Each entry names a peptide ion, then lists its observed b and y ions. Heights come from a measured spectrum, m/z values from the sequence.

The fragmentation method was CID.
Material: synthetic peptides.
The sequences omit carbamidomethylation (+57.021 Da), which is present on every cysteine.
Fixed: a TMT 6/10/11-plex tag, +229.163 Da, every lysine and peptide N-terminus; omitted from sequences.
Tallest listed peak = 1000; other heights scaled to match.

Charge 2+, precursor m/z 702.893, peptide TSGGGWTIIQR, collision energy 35
303.18 <210> <y2+>
315.70 <20> <y5++>
331.22 <330> <b1+>
408.74 <30> <y6++>
416.26 <170> <y3+>
418.25 <120> <b2+>
437.25 <20> <y7++>
465.76 <50> <y8++>
475.27 <180> <b3+>
494.27 <20> <y9++>
529.35 <150> <y4+>
532.29 <160> <b4+>
537.79 <20> <y10++>
589.31 <290> <b5+>
630.39 <230> <y5+>
775.39 <330> <b6+>
816.47 <90> <y6+>
873.49 <150> <y7+>
876.44 <720> <b7+>
930.52 <260> <y8+>
987.54 <530> <y9+>
989.53 <960> <b8+>
1074.57 <1000> <y10+>
1102.61 <630> <b9+>
1230.67 <730> <b10+>

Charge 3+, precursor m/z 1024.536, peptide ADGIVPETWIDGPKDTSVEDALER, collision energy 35
301.21 <10> <b1+>
416.23 <100> <b2+>
417.25 <20> <y3+>
473.26 <60> <b3+>
488.28 <180> <y4+>
586.34 <130> <b4+>
603.31 <40> <y5+>
685.41 <210> <b5+>
732.35 <20> <y6+>
794.92 <50> <y12++>
823.43 <1000> <y13++>
831.42 <10> <y7+>
880.95 <20> <y14++>
911.50 <50> <b7+>
918.45 <20> <y8+>
937.49 <30> <y15++>
969.54 <30> <b14++>
1012.55 <20> <b8+>
1027.05 <10> <b15++>
1077.58 <10> <b16++>
1081.05 <30> <y17++>
1121.09 <10> <b17++>
1134.53 <30> <y10+>
1170.63 <20> <b18++>
1194.10 <160> <y19++>
1198.63 <20> <b9+>
1235.15 <40> <b19++>
1243.63 <40> <y20++>
1292.66 <200> <b20++>
1300.18 <10> <y21++>
1311.71 <30> <b10+>
1328.69 <150> <y22++>
1384.72 <20> <b22++>
1386.20 <50> <y23++>
1426.74 <450> <b11+>
1449.24 <50> <b23++>
1645.86 <70> <y13+>
1760.89 <20> <y14+>

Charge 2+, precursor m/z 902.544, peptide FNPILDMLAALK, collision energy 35
376.28 <400> <y1+>
377.24 <250> <b1+>
489.36 <280> <y2+>
491.28 <670> <b2+>
560.40 <370> <y3+>
588.33 <130> <b3+>
631.43 <390> <y4+>
657.41 <40> <y10++>
701.42 <360> <b4+>
714.43 <40> <y11++>
744.52 <160> <y5+>
814.50 <390> <b5+>
875.56 <1000> <y6+>
929.53 <850> <b6+>
990.59 <360> <y7+>
1060.57 <240> <b7+>
1103.67 <350> <y8+>
1173.65 <320> <b8+>
1216.75 <80> <y9+>
1244.69 <300> <b9+>
1313.81 <870> <y10+>
1315.73 <350> <b10+>
1427.85 <320> <y11+>
1428.81 <390> <b11+>

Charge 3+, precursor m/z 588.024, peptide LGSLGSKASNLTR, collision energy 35
175.12 <110> <y1+>
276.17 <20> <y2+>
331.19 <10> <y6++>
343.25 <170> <b1+>
389.25 <30> <y3+>
400.28 <60> <b2+>
487.31 <170> <b3+>
503.29 <60> <y4+>
509.81 <70> <y7++>
551.36 <480> <b7++>
553.33 <130> <y8++>
581.84 <400> <y9++>
590.33 <20> <y5+>
600.39 <90> <b4+>
630.39 <190> <b9++>
638.38 <160> <y10++>
657.41 <50> <b5+>
661.36 <110> <y6+>
681.90 <160> <y11++>
687.41 <570> <b10++>
710.41 <1000> <y12++>
743.95 <380> <b11++>
744.45 <410> <b6+>
794.48 <650> <b12++>
1018.62 <60> <y7+>
1105.65 <10> <y8+>
1162.67 <10> <y9+>